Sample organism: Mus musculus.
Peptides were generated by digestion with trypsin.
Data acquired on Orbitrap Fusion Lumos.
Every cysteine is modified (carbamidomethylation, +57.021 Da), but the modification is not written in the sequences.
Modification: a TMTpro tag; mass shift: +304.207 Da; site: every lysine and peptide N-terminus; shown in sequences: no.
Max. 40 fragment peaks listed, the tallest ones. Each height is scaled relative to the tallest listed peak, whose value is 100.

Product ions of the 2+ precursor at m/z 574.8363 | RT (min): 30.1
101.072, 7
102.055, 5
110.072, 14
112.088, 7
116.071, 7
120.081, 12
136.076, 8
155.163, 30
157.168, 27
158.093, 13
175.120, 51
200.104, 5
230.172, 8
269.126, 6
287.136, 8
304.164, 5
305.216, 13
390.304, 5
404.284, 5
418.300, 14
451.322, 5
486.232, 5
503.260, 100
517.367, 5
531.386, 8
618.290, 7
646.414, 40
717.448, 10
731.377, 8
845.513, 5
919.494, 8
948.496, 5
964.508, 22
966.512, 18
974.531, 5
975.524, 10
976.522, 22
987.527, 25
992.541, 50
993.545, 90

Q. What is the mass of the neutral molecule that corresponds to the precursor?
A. That works out to 1147.658 Da: (m/z − 1.00728) × 2.

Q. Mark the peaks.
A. 175.120 is y1 +R; 304.164 is y2 +E; 503.260 is y4 +AQ; 618.290 is y5 +D; 731.377 is y6 +L; 418.300 is b1 +L; 531.386 is b2 +L; 646.414 is b3 +D; 717.448 is b4 +A; 845.513 is b5 +Q; 158.093 is y1-17; 287.136 is y2-17; 486.232 is y4-17; 390.304 is a1; 200.104 is internal AQ; 101.072 is imm Q; 102.055 is imm E; 112.088 is imm R-17; 305.216 is tag ion

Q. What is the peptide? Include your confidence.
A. LLDAQER
ID confidence: 0.99

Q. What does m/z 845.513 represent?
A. Assignment for m/z 845.513: b5, i.e. the first 5 residues (LLDAQ), charge 1+.

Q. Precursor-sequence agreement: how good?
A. Computed m/z 574.8334, giving +5.1 ppm error.

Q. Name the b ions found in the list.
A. b1, b2, b3, b4 and b5.